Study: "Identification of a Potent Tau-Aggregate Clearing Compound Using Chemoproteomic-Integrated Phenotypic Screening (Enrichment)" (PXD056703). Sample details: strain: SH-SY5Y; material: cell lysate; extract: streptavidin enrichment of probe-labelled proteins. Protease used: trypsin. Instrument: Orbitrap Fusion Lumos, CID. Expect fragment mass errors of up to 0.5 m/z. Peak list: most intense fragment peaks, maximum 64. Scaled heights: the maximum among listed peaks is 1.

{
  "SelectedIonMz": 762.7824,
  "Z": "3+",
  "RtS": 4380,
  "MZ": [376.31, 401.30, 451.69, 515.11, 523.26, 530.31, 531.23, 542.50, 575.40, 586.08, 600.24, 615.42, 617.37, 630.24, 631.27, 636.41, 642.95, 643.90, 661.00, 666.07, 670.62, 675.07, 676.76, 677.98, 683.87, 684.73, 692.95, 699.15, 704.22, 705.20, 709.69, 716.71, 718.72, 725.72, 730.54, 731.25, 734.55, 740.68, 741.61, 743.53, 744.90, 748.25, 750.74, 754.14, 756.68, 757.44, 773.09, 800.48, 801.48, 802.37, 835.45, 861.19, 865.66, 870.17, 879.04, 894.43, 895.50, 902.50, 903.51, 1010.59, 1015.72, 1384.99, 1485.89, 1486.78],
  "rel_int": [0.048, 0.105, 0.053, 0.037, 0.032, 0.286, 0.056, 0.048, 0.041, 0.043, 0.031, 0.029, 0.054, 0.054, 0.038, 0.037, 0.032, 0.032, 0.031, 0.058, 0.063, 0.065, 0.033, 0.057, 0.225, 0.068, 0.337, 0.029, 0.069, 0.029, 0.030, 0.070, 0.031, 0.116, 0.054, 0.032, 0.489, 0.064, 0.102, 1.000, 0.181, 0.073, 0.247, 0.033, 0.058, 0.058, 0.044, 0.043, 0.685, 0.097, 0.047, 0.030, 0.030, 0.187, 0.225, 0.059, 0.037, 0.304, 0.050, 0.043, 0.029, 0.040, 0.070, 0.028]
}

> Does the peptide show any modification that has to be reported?
Yes, this peptide carries a TMT 6/10/11-plex tag on K2 and a TMT 6/10/11-plex tag on K18.

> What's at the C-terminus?
K, that is, lysine.

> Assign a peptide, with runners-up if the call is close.
VK[TMT6plex]LESPTVSTLTPSSPGK[TMT6plex]
Chance of being right: 99%
Runners-up: nothing close

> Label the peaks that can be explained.
mz,ion
376.31,y1
401.30,y6++
530.31,y3
531.23,y3 isotope
586.08,b9++
617.37,y4
636.41,b10++
683.87,b11-H2O++
692.95,b11++
734.55,b12-H2O++
743.53,b12++
750.74,y13++
801.48,y6
802.37,y6 isotope
835.45,b14++
870.17,b15-H2O++
879.04,b15++
902.50,y7
903.51,y7 isotope
1015.72,y8
1485.89,b12
1486.78,b12 isotope

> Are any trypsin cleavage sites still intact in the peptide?
Yes: after K2 (1 in all).

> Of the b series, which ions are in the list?
b9, b10, b11, b12, b14 and b15.